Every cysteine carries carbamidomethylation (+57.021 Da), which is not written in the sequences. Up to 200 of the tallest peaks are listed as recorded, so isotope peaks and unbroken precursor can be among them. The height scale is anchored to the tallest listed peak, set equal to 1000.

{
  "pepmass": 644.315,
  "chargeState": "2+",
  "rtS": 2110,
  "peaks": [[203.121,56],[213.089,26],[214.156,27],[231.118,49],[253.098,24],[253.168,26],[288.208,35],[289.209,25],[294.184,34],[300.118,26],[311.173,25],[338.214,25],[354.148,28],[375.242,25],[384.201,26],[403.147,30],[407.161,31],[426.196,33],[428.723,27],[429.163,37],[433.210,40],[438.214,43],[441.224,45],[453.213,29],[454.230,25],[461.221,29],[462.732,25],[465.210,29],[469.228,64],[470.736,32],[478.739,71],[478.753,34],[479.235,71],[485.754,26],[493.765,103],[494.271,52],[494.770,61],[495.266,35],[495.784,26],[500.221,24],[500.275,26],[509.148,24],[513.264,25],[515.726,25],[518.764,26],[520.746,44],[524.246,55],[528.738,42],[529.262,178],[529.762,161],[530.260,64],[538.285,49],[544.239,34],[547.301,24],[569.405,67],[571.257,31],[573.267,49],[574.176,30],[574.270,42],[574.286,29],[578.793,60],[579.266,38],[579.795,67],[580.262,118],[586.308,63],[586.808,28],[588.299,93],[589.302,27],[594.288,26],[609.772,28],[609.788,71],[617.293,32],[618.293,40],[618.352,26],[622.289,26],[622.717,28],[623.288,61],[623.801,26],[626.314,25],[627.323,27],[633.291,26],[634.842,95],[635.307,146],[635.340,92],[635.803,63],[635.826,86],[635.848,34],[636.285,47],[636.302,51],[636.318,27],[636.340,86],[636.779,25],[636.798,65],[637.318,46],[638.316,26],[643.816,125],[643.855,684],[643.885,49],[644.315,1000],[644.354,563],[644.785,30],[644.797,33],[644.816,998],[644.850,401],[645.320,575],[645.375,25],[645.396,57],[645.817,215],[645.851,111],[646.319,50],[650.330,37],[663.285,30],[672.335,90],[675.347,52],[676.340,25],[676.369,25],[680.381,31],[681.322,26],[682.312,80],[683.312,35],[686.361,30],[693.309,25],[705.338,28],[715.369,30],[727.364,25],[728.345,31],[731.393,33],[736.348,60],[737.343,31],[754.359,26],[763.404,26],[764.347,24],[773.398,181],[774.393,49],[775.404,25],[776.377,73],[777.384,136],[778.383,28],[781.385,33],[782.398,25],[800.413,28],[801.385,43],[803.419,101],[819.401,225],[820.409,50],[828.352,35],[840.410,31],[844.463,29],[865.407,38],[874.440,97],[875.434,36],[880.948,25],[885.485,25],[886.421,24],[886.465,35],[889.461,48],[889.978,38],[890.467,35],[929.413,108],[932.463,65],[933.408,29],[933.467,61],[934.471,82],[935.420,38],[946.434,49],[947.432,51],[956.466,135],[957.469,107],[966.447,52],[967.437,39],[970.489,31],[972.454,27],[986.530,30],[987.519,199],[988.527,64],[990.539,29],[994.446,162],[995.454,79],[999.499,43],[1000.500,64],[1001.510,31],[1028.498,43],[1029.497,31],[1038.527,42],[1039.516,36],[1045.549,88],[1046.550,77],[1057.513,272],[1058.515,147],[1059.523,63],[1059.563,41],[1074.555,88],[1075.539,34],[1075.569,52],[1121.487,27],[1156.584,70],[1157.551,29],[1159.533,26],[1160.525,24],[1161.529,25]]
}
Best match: no peptide assigned
Precursor neutral mass: 1286.615 Da

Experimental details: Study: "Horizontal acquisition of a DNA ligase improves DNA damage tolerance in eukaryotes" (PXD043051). The sample was obtained from Adineta vaga. Sample conditions: material: whole animal soluble protein extract. Protein digestion was performed with trypsin. Instrument = timsTOF Pro.